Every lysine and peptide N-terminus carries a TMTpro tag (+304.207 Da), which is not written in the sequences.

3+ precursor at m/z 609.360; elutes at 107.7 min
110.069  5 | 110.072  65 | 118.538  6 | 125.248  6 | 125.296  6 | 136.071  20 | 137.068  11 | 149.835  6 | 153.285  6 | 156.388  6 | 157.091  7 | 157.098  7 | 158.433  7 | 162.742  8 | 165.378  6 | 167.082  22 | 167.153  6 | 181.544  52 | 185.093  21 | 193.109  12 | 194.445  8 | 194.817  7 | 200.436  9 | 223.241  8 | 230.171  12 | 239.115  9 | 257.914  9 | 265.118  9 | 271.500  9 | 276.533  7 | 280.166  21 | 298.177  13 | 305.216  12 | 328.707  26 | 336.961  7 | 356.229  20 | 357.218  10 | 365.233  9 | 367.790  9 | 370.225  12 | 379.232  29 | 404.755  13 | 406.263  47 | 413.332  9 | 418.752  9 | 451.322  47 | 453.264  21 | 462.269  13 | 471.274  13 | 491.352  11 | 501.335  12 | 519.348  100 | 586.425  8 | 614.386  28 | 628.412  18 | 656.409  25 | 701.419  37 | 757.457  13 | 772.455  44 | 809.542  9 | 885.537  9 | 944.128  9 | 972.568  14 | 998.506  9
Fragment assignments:
imm. H: 110.072
int. PS-CO: 157.098
int. PS-H2O: 167.082
int. PS: 185.093
int. HT: 239.115
int. PSL-H2O: 280.166
int. PSL: 298.177
tag ion: 305.216
b(3) 2+: 328.707
b(4)-H2O 2+: 370.225
b(4) 2+: 379.232
b(1): 406.263
b(5)-H2O 2+: 418.752
y(1): 451.322
b(6)-H2O 2+: 462.269
b(6) 2+: 471.274
a(2): 491.352
b(2)-H2O: 501.335
b(2): 519.348
y(2): 614.386
a(3): 628.412
b(3): 656.409
y(3): 701.419
b(4): 757.457
y(4): 772.455
y(5): 885.537
y(6): 972.568
Interpretation: TIHTPSLASYK [firm, 99%]
Explained intensity: 64%
Measured neutral mass: 1825.058 Da

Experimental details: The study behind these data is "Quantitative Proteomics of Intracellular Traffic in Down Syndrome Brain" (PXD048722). Species of origin: Mus musculus. Conditions of this sample: strain: Ts65Dn x B6C3F1 offspring; material: cerebral cortex synaptic fraction; extract: Triton-insoluble synaptic fraction. Protease: trypsin. The data come from Orbitrap Fusion.